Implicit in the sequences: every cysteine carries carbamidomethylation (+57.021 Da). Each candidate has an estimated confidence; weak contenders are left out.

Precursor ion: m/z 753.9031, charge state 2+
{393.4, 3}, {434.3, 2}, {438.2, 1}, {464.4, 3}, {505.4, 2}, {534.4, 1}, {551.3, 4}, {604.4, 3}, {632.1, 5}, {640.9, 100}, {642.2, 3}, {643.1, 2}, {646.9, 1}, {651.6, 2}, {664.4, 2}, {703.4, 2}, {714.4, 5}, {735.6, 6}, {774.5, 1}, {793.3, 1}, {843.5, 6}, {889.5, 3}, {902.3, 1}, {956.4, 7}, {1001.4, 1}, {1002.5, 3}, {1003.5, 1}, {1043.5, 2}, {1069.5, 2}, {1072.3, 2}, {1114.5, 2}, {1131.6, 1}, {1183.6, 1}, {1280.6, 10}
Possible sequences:
#1 LIPNLLEYSASMR (99%)
Mods: none; Chemical formula: C67H111N17O20S; Error: +0.3 ppm; Observed mass: 1505.792 Da; Stretches of unproven order: P3-N4, Y8-S9, S11-R13
Assignments:
ion	m/z
y3	393.4
y4	464.4
y6	714.4
y7	843.5
y9	1069.5
y11	1280.6
y11++	640.9
b6	664.4
b10	1114.5

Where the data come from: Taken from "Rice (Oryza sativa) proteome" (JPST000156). Sampled organism(s): Oryza sativa. Recorded for this sample: material: undifferentiated cultured cells; extract: tryptic digest. Protein digestion was performed with trypsin. Spectrometer: LTQ Orbitrap. Fragment masses are of low resolution, good to about 0.5 m/z.